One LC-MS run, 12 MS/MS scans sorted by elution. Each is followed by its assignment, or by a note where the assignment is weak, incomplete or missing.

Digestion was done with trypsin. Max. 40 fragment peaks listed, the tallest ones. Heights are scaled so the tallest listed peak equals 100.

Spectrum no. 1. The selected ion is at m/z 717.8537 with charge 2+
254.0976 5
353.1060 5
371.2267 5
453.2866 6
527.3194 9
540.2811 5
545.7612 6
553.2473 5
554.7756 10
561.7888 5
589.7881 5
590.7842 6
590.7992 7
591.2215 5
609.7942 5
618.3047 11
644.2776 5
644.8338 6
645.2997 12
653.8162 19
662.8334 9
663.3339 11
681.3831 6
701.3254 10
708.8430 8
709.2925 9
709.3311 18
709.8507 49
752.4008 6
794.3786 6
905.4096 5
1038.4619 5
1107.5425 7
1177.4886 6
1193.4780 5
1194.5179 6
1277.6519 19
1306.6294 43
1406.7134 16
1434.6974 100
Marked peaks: none made
Candidates: no peptide assigned

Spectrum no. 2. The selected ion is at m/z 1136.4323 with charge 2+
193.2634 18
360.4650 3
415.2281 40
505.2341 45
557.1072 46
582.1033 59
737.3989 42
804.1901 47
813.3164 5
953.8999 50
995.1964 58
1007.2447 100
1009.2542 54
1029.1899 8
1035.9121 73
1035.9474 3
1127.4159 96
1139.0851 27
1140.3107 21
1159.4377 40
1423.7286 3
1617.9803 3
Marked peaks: none made
Candidates: no confident match

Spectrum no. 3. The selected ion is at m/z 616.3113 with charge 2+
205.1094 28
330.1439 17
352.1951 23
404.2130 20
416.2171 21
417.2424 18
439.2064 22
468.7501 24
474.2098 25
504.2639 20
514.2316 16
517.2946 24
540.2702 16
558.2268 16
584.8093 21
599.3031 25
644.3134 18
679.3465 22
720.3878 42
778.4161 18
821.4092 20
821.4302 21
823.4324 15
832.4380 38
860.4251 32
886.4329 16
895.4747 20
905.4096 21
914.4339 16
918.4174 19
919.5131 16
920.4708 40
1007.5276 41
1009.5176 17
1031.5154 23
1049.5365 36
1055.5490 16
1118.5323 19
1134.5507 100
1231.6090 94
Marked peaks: none made
Candidates: unknown

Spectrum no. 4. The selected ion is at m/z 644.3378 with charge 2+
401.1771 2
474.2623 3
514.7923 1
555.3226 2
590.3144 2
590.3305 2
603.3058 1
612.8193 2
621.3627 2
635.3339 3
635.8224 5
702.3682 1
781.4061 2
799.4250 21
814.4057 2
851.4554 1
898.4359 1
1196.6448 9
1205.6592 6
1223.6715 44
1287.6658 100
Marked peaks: y4 474.26 | y5 603.31 | precursor-H2O++ 635.33 | precursor-NH3++ 635.82 | b7 814.41 | b8-NH3 898.44 | precursor 1287.67
Candidates:
1. LM(+15.99)APQKETPTR (toss-up)

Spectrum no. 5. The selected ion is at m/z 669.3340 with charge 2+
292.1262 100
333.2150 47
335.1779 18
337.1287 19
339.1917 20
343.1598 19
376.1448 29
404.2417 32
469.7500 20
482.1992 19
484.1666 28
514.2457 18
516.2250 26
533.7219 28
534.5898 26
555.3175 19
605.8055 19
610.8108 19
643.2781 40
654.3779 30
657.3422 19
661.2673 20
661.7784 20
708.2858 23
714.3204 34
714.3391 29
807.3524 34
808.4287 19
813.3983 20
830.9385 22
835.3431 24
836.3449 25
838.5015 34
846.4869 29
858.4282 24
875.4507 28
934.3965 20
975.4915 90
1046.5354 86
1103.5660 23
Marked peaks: y8-NH3 858.43 | y8 875.45 | y10 1103.57
Candidates:
1. YADINNISSNVK (toss-up)

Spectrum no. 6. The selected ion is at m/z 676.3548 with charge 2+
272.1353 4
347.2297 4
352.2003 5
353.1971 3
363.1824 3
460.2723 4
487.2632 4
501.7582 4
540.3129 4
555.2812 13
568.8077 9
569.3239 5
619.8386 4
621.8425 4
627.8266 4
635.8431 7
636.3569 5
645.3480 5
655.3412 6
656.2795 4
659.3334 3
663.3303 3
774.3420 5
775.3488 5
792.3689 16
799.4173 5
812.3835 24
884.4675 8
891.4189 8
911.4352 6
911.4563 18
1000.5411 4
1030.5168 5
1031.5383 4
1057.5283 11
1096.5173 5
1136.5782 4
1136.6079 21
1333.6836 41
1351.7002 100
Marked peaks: y4 540.31 | b5 555.28 | b8 812.38 | b9 911.46 | y10 1096.52
Candidates:
1. VRSPDGAEVFFK (likely)

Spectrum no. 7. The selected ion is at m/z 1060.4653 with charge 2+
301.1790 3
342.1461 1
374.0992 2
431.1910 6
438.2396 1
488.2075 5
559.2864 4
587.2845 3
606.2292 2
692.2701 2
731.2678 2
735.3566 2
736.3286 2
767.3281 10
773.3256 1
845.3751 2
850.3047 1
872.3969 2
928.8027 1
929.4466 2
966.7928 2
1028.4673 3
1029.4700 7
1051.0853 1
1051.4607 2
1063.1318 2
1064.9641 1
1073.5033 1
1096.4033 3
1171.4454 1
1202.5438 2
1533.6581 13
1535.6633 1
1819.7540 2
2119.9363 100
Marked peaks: b3-H2O 342.15 | b4 431.19 | y4 438.24 | b5 488.21 | a6 559.29 | b6 587.28 | y15++ 767.33 | y17++ 845.38 | y18-NH3++ 872.40 | y9 929.45 | precursor-CH4SO++ 1028.47 | precursor-H2O++ 1051.46 | y11 1073.50 | y12 1202.54 | y15 1533.66 | b18 1819.75 | precursor 2119.94
Candidates:
1. (-17.03)-QTFAGVPSM(+15.99)ESGSGEAFHPGK (very likely)

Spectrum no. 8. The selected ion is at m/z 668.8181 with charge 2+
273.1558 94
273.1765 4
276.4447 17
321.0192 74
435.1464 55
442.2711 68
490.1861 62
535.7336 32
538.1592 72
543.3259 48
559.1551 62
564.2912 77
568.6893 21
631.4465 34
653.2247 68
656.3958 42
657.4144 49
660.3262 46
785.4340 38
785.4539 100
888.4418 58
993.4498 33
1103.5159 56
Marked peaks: none made
Candidates: unknown

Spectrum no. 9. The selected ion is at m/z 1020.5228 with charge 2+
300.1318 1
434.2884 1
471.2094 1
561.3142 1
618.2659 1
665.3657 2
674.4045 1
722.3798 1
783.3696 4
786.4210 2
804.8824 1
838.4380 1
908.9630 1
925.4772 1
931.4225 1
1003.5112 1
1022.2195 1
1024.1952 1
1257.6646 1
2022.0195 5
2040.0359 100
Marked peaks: y5 561.31 | y6 674.40 | b8 783.37 | b15++ 804.88 | y11 1257.66 | precursor 2040.04
Candidates:
1. (-17.03)-QLSTGQNAPSHVYLEVVSK (toss-up)

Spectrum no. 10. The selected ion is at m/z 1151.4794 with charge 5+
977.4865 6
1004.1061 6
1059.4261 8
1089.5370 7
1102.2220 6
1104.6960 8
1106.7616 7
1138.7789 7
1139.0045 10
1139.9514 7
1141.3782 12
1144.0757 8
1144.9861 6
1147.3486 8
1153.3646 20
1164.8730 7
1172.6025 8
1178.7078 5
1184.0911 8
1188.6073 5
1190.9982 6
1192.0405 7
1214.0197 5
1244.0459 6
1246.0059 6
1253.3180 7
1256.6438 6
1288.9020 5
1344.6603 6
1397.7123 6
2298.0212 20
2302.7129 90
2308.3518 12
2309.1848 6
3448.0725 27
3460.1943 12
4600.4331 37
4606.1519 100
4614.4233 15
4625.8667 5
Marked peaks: none made
Candidates: unassigned

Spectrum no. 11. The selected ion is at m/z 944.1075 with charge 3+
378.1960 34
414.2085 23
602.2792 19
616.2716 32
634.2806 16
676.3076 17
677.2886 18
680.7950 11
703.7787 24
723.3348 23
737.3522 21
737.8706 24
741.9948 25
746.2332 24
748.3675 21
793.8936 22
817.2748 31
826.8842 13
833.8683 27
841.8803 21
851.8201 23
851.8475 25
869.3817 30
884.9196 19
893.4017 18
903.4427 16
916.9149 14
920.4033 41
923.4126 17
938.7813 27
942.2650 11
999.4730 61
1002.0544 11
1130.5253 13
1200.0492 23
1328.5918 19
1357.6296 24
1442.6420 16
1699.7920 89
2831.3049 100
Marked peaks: none made
Candidates: not identified

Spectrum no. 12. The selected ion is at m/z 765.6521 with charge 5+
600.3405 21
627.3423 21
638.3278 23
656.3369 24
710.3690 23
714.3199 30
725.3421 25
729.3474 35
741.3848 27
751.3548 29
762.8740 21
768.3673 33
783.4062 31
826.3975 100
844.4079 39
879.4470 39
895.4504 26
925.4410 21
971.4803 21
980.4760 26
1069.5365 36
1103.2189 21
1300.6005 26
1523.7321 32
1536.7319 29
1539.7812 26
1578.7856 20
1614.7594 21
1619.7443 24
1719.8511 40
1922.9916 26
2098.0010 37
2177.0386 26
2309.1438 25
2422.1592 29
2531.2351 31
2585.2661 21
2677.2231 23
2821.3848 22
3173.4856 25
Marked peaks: none made
Candidates: not identified